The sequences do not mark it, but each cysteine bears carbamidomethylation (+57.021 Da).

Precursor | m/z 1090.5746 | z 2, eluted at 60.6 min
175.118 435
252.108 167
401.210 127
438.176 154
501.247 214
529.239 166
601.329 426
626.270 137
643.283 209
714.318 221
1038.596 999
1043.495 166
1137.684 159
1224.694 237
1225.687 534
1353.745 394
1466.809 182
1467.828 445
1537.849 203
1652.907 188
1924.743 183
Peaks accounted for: 175.118: y1; 252.108: internal HN; 438.176: internal DHNA; 501.247: a4; 529.239: b4; 601.329: y5; 643.283: b5; 714.318: b6; 1038.596: y9; 1043.495: b9; 1137.684: y10; 1224.694: y11; 1353.745: y12; 1466.809: y13; 1537.849: y14
Proposed peptide: YLDHNALESVPLNLPESLR
Confidence: 0.99
Could also be: none close
Molecular formula: C97H154N26O31; Theoretical neutral mass: 2179.1273 Da; Intensity explained: 73%; Bond coverage: 9 of 18; Observed mass: 2179.135 Da; Specificity: one end was not made by the enzyme; Residues the ladder does not order: Y1-H4, P11-L14, P15-L18

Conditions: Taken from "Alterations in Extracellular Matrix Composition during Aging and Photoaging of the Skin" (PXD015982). The sample was taken from Homo sapiens. Sample details: material: skin, inner arm (sun-protected). The proteins were cleaved with trypsin. Analysis was carried out on LTQ Orbitrap Velos.